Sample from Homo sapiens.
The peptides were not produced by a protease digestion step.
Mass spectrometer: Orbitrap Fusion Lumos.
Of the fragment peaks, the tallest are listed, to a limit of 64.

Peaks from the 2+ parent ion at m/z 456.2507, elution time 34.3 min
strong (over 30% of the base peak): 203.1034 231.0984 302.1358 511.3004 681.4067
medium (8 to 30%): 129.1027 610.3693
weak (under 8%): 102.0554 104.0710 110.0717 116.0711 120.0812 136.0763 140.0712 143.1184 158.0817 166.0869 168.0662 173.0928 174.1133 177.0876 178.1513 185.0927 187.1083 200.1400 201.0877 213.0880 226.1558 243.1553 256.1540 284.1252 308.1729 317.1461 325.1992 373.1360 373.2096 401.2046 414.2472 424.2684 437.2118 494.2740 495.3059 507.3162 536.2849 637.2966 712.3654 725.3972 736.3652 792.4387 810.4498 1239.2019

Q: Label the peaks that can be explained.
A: y2 (187.11); y4 (414.25); y5 (511.30); y5++ (256.15); y6 (610.37); y7 (681.41); y8 (810.45); b2 (231.10); b3 (302.14); b4 (401.20); b7 (725.40); y5-NH3 (494.27); y8-H2O (792.44); b2-H2O (213.09); b3-H2O (284.13); a2 (203.10); a4 (373.21); int EA-CO (173.09); int EA (201.09); int PRA (325.20); int AVPR (424.27); immonium E (102.06)

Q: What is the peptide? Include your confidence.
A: TEAVPRAPA [99%]